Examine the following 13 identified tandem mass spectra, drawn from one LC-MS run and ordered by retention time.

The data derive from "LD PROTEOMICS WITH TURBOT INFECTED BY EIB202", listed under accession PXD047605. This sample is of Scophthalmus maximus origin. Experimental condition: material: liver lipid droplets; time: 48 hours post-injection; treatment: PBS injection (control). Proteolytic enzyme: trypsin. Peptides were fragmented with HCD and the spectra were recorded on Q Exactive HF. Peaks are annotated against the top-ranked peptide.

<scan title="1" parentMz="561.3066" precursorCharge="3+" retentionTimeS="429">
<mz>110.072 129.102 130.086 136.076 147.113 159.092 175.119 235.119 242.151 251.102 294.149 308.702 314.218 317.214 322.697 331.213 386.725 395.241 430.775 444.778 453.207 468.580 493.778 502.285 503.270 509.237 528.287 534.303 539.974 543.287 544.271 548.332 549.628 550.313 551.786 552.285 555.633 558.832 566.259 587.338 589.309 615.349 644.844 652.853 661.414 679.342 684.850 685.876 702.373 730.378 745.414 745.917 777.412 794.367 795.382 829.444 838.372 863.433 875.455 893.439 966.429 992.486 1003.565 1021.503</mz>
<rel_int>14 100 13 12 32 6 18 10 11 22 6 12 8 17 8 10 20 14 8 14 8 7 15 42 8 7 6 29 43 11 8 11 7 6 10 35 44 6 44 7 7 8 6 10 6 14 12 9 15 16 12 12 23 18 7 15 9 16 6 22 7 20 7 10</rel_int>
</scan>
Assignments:
| m/z | ion |
|---|---|
| 110.07 | immonium H |
| 129.10 | y1-H2O+ |
| 130.09 | y1-NH3+ |
| 147.11 | y1+ |
| 235.12 | internal PH |
| 242.15 | internal IQ |
| 294.15 | y2+ |
| 314.22 | b3+ |
| 322.70 | b6-NH3++ |
| 331.21 | b6++ |
| 386.73 | b7-NH3++ |
| 395.24 | b7++ |
| 444.78 | b8++ |
| 493.78 | b9-NH3++ |
| 502.29 | b9++ |
| 509.24 | y5+ |
| 539.97 | parent-CH4SO+++ |
| 548.33 | b5+ |
| 550.31 | b10-NH3++ |
| 555.63 | parent-NH3+++ |
| 558.83 | b10++ |
| 566.26 | y6+ |
| 587.34 | b11++ |
| 615.35 | y7-CH4SO+ |
| 652.85 | y13-CH4SO++ |
| 661.41 | b6+ |
| 679.34 | y7+ |
| 684.85 | y13++ |
| 685.88 | b14-H2O++ |
| 745.41 | y15-CH4SO++ |
| 745.92 | y15-CH4SO++ isotope |
| 777.41 | y15++ |
| 794.37 | y8+ |
| 829.44 | y9-CH4SO+ |
| 893.44 | y9+ |
| 1003.57 | b9+ |
| 1021.50 | y10+ |
Best candidate: KGKPHIQVDIGGGTM[+15.9949]K
Certainty: almost certain, 99%
Alternative assignments: none
PTMs: oxidation on M15; Formula: C72H124N22O22S; Matched intensity: 67%; Bond coverage: 11 of 15; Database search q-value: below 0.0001; Order not fixed by the main ion series: G2-K3, P4-H5, G12-T14

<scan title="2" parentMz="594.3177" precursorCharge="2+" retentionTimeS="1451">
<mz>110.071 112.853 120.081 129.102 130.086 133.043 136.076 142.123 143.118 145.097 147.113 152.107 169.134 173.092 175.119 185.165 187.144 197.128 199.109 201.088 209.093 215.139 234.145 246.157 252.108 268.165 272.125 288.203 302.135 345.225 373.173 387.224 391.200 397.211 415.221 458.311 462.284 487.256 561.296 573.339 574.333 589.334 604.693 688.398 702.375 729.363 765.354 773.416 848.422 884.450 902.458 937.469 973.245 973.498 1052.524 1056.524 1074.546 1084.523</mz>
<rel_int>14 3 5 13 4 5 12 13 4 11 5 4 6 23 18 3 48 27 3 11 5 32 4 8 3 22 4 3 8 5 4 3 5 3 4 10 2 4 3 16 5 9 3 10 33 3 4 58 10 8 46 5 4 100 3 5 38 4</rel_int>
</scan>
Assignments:
| m/z | ion |
|---|---|
| 145.10 | internal TA-CO |
| 173.09 | internal TA |
| 175.12 | y1+ |
| 187.14 | a2+ |
| 197.13 | b2-H2O+ |
| 201.09 | internal AE |
| 215.14 | b2+ |
| 246.16 | y2+ |
| 268.17 | b3-H2O+ |
| 272.13 | internal AEA |
| 302.14 | internal TAE |
| 345.23 | y3+ |
| 373.17 | internal TAEA |
| 387.22 | a4+ |
| 397.21 | b4-H2O+ |
| 415.22 | b4+ |
| 458.31 | y4+ |
| 487.26 | y9++ |
| 573.34 | y5+ |
| 702.38 | y6+ |
| 773.42 | y7+ |
| 884.45 | y8-H2O+ |
| 902.46 | y8+ |
| 973.50 | y9+ |
| 1056.52 | y10-H2O+ |
| 1074.55 | y10+ |
Best candidate: ITAEAEDLVAR
Certainty: almost certain, 99%
Alternative assignments: none
PTMs: none; Formula: C50H86N14O19; Matched intensity: 76%; Bond coverage: 10 of 10; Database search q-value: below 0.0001; Order not fixed by the main ion series: none

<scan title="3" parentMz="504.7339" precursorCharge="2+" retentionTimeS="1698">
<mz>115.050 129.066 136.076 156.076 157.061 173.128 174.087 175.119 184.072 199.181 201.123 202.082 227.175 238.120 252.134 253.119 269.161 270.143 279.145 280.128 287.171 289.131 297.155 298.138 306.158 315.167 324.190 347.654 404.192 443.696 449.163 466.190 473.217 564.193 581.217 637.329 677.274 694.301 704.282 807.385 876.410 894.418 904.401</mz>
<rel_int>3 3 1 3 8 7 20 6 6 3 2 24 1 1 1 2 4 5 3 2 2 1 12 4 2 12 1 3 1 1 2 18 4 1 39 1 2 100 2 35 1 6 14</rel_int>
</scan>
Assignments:
| m/z | ion |
|---|---|
| 173.13 | internal SI-CO |
| 174.09 | a2+ |
| 175.12 | y1+ |
| 184.07 | b2-H2O+ |
| 199.18 | internal IL-CO |
| 201.12 | internal SI |
| 202.08 | b2+ |
| 227.18 | internal IL |
| 287.17 | a3+ |
| 289.13 | y2-NH3+ |
| 297.16 | b3-H2O+ |
| 298.14 | b3-NH3+ |
| 306.16 | y2+ |
| 315.17 | b3+ |
| 347.65 | y5++ |
| 404.19 | y6++ |
| 449.16 | y3-NH3+ |
| 466.19 | y3+ |
| 564.19 | y4-NH3+ |
| 581.22 | y4+ |
| 677.27 | y5-NH3+ |
| 694.30 | y5+ |
| 807.39 | y6+ |
| 876.41 | y7-H2O+ |
| 894.42 | y7+ |
Best candidate: NSILDC[+57.0215]MR
Certainty: almost certain, 99%
Alternative assignments: none
PTMs: carbamidomethylation on C6; Formula: C39H69N13O14S2; Matched intensity: 84%; Bond coverage: 7 of 7; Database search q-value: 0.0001; Order not fixed by the main ion series: none

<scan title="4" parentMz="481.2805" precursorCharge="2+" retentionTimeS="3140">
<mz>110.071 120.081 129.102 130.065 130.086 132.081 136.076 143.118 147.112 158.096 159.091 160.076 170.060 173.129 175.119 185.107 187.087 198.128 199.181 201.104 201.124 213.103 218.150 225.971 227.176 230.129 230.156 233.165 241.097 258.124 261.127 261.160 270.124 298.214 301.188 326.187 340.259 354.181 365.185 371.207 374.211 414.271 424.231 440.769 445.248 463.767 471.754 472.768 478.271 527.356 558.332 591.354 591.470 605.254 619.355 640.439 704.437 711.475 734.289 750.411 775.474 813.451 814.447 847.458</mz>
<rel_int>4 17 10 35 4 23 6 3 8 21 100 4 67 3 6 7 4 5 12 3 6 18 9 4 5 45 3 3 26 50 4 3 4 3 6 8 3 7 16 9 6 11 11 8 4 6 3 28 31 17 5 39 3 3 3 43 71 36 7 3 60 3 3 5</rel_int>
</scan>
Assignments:
| m/z | ion |
|---|---|
| 129.10 | y1-H2O+ |
| 130.09 | y1-NH3+ |
| 147.11 | y1+ |
| 159.09 | immonium W |
| 199.18 | internal LL-CO |
| 201.12 | y2-NH3+ |
| 218.15 | y2+ |
| 227.18 | internal LL |
| 230.13 | a2+ |
| 258.12 | b2+ |
| 261.13 | internal LM[+15.9949] |
| 298.21 | internal ALL |
| 301.19 | y3-CH4SO+ |
| 340.26 | internal LLL |
| 365.19 | y3+ |
| 371.21 | b3+ |
| 374.21 | internal LLM[+15.9949] |
| 414.27 | y4-CH4SO+ |
| 445.25 | internal LLM[+15.9949]A |
| 472.77 | parent-NH3++ |
| 478.27 | y4+ |
| 527.36 | y5-CH4SO+ |
| 591.35 | y5+ |
| 640.44 | y6-CH4SO+ |
| 704.44 | y6+ |
| 711.48 | y7-CH4SO+ |
| 775.47 | y7+ |
Best candidate: WALLLM[+15.9949]AK
Certainty: almost certain, 99%
Alternative assignments: none
PTMs: oxidation on M6; Formula: C46H76N10O10S; Matched intensity: 65%; Bond coverage: 7 of 7; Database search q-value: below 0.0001; Order not fixed by the main ion series: none

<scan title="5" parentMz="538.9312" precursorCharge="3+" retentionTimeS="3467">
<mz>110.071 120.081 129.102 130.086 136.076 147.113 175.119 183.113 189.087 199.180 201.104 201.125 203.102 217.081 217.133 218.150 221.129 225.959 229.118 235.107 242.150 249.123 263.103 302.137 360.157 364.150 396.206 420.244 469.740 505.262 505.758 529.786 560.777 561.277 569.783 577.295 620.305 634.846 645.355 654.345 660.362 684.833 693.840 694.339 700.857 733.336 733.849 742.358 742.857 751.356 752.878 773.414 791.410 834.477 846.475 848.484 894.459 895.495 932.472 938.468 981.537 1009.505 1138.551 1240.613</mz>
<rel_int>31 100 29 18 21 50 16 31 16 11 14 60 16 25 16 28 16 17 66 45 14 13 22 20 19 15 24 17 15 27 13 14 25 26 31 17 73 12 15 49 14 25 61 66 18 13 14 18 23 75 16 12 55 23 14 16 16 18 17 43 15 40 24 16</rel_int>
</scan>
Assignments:
| m/z | ion |
|---|---|
| 110.07 | immonium H |
| 120.08 | immonium F |
| 129.10 | y1-H2O+ |
| 130.09 | y1-NH3+ |
| 147.11 | y1+ |
| 201.13 | a2+ |
| 203.10 | internal TT |
| 218.15 | y2+ |
| 221.13 | internal FT-CO |
| 229.12 | b2+ |
| 235.11 | internal SF |
| 249.12 | internal FT |
| 263.10 | internal DF |
| 302.14 | internal TEA |
| 364.15 | internal DFT |
| 396.21 | y7++ |
| 420.24 | y4+ |
| 469.74 | y8++ |
| 505.26 | y9++ |
| 560.78 | y10-H2O++ |
| 561.28 | y10-NH3++ |
| 569.78 | y10++ |
| 620.31 | y11++ |
| 654.35 | y6+ |
| 684.83 | y12-H2O++ |
| 693.84 | y12++ |
| 694.34 | y12++ isotope |
| 742.36 | y13-H2O++ |
| 742.86 | y13-H2O++ isotope |
| 751.36 | y13++ |
| 791.41 | y7+ |
| 938.47 | y8+ |
| 1009.51 | y9+ |
| 1138.55 | y10+ |
Best candidate: IDFTEAFHSFTTAK
Certainty: almost certain, 99%
Alternative assignments: none
PTMs: none; Formula: C75H107N17O23; Matched intensity: 72%; Bond coverage: 11 of 13; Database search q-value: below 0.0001; Order not fixed by the main ion series: S9-F10

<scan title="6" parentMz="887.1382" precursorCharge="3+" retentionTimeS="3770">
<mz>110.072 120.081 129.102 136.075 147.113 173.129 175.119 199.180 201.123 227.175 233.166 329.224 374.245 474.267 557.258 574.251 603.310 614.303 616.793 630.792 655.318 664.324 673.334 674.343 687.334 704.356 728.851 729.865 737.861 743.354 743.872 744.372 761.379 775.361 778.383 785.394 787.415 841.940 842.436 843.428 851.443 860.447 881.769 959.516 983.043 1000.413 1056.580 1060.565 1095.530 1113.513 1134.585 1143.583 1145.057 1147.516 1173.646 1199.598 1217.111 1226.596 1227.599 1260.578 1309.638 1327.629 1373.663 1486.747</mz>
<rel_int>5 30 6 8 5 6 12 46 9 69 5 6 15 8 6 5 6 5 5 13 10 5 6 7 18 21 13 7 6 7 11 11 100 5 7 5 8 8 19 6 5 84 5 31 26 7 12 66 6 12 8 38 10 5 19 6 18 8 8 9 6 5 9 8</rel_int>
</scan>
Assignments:
| m/z | ion |
|---|---|
| 120.08 | immonium F |
| 173.13 | internal TV-CO |
| 175.12 | y1+ |
| 199.18 | a2+ |
| 201.12 | internal TV |
| 227.18 | b2+ |
| 374.25 | b3+ |
| 474.27 | y4+ |
| 603.31 | y5+ |
| 614.30 | b11-NH3++ |
| 687.33 | b12++ |
| 704.36 | y6+ |
| 743.87 | b13++ |
| 744.37 | b13++ isotope |
| 761.38 | y7+ |
| 841.94 | b15-H2O++ |
| 842.44 | y8-H2O+ |
| 843.43 | y8-NH3+ |
| 860.45 | y8+ |
| 959.52 | y9+ |
| 1060.57 | y10+ |
| 1143.58 | y21++ |
| 1173.65 | y11+ |
| 1217.11 | y22++ |
| 1226.60 | b11-H2O+ |
| 1227.60 | b11-NH3+ |
| 1373.66 | b12+ |
| 1486.75 | b13+ |
Best candidate: IIFPTADDKDQELITVVGTEEAVR
Certainty: highly likely, 90%
Alternative assignments: none
PTMs: none; Formula: C117H191N29O41; Matched intensity: 72%; Bond coverage: 12 of 23; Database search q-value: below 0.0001; Order not fixed by the main ion series: P4-E12, E21-V23

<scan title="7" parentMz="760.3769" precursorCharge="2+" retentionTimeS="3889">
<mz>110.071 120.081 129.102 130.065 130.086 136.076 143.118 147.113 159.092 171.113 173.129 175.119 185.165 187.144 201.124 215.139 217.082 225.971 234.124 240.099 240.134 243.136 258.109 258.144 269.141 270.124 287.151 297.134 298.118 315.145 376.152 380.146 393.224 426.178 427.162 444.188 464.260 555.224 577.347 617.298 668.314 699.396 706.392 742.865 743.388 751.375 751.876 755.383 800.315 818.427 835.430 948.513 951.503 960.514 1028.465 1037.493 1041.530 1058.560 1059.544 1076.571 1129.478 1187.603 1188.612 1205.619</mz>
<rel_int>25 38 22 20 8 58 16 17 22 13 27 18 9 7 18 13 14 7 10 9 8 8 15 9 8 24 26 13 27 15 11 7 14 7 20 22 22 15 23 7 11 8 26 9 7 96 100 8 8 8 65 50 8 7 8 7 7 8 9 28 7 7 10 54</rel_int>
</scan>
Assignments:
| m/z | ion |
|---|---|
| 120.08 | immonium F |
| 159.09 | immonium W |
| 175.12 | y1+ |
| 215.14 | internal LE-CO |
| 240.10 | internal EQ-H2O |
| 243.14 | internal LE |
| 258.11 | internal EQ |
| 287.15 | a2+ |
| 297.13 | b2-H2O+ |
| 298.12 | b2-NH3+ |
| 315.15 | b2+ |
| 393.22 | y3+ |
| 426.18 | b3-H2O+ |
| 427.16 | b3-NH3+ |
| 444.19 | b3+ |
| 464.26 | y4+ |
| 555.22 | b4-NH3+ |
| 577.35 | y5+ |
| 706.39 | y6+ |
| 751.38 | parent-H2O++ |
| 751.88 | parent-NH3++ |
| 835.43 | y7+ |
| 948.51 | y8+ |
| 1058.56 | y9-H2O+ |
| 1059.54 | y9-NH3+ |
| 1076.57 | y9+ |
| 1187.60 | y10-H2O+ |
| 1205.62 | y10+ |
Best candidate: QWEQLEELAAFR
Certainty: highly likely, 90%
Alternative assignments: none
PTMs: none; Formula: C69H102N18O21; Matched intensity: 63%; Bond coverage: 9 of 11; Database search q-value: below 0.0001; Order not fixed by the main ion series: Q1-W2, A10-F11

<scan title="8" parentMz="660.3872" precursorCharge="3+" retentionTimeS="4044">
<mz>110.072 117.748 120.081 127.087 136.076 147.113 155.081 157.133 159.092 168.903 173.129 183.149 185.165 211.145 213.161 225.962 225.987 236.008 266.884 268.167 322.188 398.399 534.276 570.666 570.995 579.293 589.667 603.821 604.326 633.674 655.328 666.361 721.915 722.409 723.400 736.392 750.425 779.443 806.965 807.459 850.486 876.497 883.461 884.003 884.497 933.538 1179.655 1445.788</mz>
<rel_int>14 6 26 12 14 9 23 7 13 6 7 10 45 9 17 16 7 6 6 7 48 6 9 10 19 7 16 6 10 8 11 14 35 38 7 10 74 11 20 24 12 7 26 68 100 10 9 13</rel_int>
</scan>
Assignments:
| m/z | ion |
|---|---|
| 120.08 | immonium F |
| 185.17 | a2+ |
| 213.16 | b2+ |
| 268.17 | internal GPL |
| 322.19 | y2+ |
| 570.67 | y15+++ |
| 571.00 | y15+++ isotope |
| 589.67 | y16+++ |
| 721.92 | y12++ |
| 750.43 | y13++ |
| 806.97 | y14++ |
| 884.00 | y16++ |
| 884.50 | y16++ isotope |
| 933.54 | y17++ |
Best candidate: LVGPLGPTLVQTLRPDFR
Certainty: highly likely, 90%
Alternative assignments: none
PTMs: none; Formula: C91H151N25O24; Matched intensity: 56%; Bond coverage: 7 of 17; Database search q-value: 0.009; Order not fixed by the main ion series: P7-D16, F17-R18

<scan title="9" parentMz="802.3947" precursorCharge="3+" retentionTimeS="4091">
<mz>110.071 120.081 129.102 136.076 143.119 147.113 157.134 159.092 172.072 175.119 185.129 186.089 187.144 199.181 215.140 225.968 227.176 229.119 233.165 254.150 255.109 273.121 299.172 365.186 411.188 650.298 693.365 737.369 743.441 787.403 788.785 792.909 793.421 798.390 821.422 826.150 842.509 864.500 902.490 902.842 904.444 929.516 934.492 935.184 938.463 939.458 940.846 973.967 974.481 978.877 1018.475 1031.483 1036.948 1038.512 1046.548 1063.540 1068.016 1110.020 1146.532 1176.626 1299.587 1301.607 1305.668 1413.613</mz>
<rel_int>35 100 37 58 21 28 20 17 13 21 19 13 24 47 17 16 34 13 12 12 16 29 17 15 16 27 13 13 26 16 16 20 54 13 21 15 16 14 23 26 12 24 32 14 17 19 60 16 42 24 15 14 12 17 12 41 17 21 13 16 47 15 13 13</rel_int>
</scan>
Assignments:
| m/z | ion |
|---|---|
| 110.07 | immonium H |
| 120.08 | immonium F |
| 129.10 | y1-H2O+ |
| 147.11 | y1+ |
| 199.18 | a2+ |
| 227.18 | b2+ |
| 299.17 | internal ALN |
| 650.30 | y12++ |
| 1146.53 | y21++ |
| 1299.59 | y12+ |
| 1413.61 | y13+ |
Best candidate: ILFAFESALNPGNEGMGEHLMK
Certainty: highly likely, 90%
Alternative assignments: none
PTMs: none; Formula: C107H165N27O32S2; Matched intensity: 27%; Bond coverage: 5 of 21; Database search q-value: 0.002; Order not fixed by the main ion series: F3-L9, P11-M21

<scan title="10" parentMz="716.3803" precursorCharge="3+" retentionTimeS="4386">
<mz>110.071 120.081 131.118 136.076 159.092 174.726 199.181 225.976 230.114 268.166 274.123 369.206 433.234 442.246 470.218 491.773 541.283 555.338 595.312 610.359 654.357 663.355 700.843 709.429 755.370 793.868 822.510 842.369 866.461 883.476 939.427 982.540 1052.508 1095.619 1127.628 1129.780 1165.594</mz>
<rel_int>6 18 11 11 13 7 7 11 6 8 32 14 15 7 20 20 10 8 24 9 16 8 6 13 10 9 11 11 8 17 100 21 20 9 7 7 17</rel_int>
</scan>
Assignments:
| m/z | ion |
|---|---|
| 136.08 | immonium Y |
| 159.09 | y3-H2O++ |
| 230.11 | internal TQ |
| 268.17 | internal PAV |
| 274.12 | b2+ |
| 470.22 | y8++ |
| 541.28 | b5+ |
| 595.31 | y5+ |
| 610.36 | internal PAVLTQ |
| 654.36 | b6+ |
| 842.37 | y7+ |
| 866.46 | b8-NH3+ |
| 883.48 | b8+ |
| 939.43 | y8+ |
| 982.54 | b9+ |
| 1052.51 | y9+ |
| 1095.62 | b10+ |
| 1165.59 | y10+ |
Best candidate: IC[+57.0215]PAVLTQVLLPSC[+57.0215]PYTSK
Certainty: almost certain, 99%
Alternative assignments: none
PTMs: carbamidomethylation on C2 and carbamidomethylation on C14; Formula: C96H159N23O28S2; Matched intensity: 64%; Bond coverage: 9 of 18; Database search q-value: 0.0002; Order not fixed by the main ion series: I1-C2, P3-V5, T7-Q8, S13-C14, P15-K19

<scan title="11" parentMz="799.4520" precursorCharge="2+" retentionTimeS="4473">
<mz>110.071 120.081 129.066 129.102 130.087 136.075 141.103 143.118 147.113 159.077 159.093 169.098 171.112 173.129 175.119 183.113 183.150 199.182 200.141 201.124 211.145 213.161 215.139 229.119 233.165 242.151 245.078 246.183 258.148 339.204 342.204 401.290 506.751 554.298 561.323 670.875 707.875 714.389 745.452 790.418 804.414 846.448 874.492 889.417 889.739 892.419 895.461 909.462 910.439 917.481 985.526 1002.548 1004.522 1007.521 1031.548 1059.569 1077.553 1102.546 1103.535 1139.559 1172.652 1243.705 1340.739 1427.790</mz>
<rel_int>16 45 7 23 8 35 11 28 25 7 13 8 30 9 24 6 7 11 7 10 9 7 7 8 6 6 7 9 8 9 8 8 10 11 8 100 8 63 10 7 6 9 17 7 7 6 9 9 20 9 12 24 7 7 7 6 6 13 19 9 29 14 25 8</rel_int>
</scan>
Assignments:
| m/z | ion |
|---|---|
| 129.07 | internal AG |
| 129.10 | y1-H2O+ |
| 130.09 | y1-NH3+ |
| 141.10 | internal PA-CO |
| 143.12 | a2+ |
| 147.11 | y1+ |
| 169.10 | internal PA |
| 171.11 | b2+ |
| 173.13 | internal SL-CO |
| 183.11 | internal SL-H2O |
| 201.12 | internal SL |
| 213.16 | internal LV |
| 229.12 | internal ID |
| 242.15 | internal LQ |
| 246.18 | y2+ |
| 258.15 | b3+ |
| 339.20 | internal PAGL |
| 561.32 | y5+ |
| 670.88 | y13++ |
| 714.39 | y14++ |
| 745.45 | y7+ |
| 874.49 | y8+ |
| 985.53 | y9-NH3+ |
| 1002.55 | y9+ |
| 1172.65 | y11+ |
| 1243.71 | y12+ |
| 1340.74 | y13+ |
| 1427.79 | y14+ |
Best candidate: AVSPAGLQEAIDSLVK
Certainty: highly likely, 90%
Alternative assignments: none
PTMs: none; Formula: C70H120N18O24; Matched intensity: 57%; Bond coverage: 10 of 15; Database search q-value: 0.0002; Order not fixed by the main ion series: A1-V2, G6-L7, A10-I11, D12-L14

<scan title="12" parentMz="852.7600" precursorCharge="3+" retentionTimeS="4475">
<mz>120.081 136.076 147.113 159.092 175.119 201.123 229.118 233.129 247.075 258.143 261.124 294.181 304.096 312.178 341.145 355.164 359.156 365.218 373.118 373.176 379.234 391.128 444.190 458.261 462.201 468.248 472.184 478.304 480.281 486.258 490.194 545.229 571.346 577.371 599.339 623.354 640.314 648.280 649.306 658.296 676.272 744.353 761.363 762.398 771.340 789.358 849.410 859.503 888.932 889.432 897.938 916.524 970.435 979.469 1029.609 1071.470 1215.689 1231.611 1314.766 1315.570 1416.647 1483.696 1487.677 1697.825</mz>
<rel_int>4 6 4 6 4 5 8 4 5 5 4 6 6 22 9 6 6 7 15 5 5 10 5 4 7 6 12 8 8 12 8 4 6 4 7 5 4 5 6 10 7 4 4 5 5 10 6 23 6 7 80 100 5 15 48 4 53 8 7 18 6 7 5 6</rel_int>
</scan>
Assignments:
| m/z | ion |
|---|---|
| 120.08 | immonium F |
| 136.08 | immonium Y |
| 175.12 | y1+ |
| 201.12 | a2+ |
| 229.12 | b2+ |
| 258.14 | internal LSG |
| 312.18 | y2+ |
| 379.23 | internal PPIA |
| 458.26 | a5+ |
| 468.25 | b5-H2O+ |
| 480.28 | internal PPIAT |
| 486.26 | b5+ |
| 571.35 | a6+ |
| 599.34 | b6+ |
| 658.30 | y11++ |
| 762.40 | b7+ |
| 849.41 | y15++ |
| 888.93 | y16-H2O++ |
| 889.43 | y16-NH3++ |
| 897.94 | y16++ |
| 979.47 | y17++ |
| 1071.47 | y9+ |
| 1416.65 | y12+ |
| 1487.68 | y13+ |
| 1697.83 | y15+ |
Best candidate: LDLSGIYPPIATPFTAEEDVDHR
Certainty: almost certain, 99%
Alternative assignments: none
PTMs: none; Formula: C115H174N28O38; Matched intensity: 36%; Bond coverage: 11 of 22; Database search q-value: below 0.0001; Order not fixed by the main ion series: L1-D2, L3-G5, P9-I10, P13-F14, T15-D21
Probable second peptide in the scan: MDGSVWLGPNAVLAFK [z=2] - y1+ 147.11, b2+ 247.08, y2+ 294.18, b3+ 304.10, y3+ 365.22, b4+ 391.13, y4+ 478.30, b5+ 490.19, y5+ 577.37, b6+ 676.27, b7+ 789.36, y8+ 859.50, y9+ 916.52, y10+ 1029.61, y11+ 1215.69, y12+ 1314.77

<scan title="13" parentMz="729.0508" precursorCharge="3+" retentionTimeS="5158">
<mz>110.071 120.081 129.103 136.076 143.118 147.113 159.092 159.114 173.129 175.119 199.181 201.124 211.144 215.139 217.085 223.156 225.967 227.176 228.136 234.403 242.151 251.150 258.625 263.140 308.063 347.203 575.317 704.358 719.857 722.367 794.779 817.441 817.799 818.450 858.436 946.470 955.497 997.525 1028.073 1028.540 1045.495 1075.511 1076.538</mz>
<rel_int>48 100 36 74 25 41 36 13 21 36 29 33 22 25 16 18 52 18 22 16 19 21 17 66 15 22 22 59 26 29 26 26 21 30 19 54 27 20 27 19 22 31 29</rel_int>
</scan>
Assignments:
| m/z | ion |
|---|---|
| 173.13 | a2+ |
| 175.12 | y1+ |
| 201.12 | b2+ |
| 228.14 | internal LGG |
| 347.20 | y3+ |
| 575.32 | y5+ |
| 704.36 | y6+ |
| 817.44 | y7+ |
| 946.47 | y8+ |
| 997.53 | b10+ |
| 1075.51 | y9+ |
Best candidate: LSQQAELGGILEEIEDLTAR
Certainty: highly likely, 90%
Alternative assignments: none
PTMs: none; Formula: C93H157N25O35; Matched intensity: 26%; Bond coverage: 9 of 19; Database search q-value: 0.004; Order not fixed by the main ion series: L1-S2, Q3-I10, D16-L17, T18-A19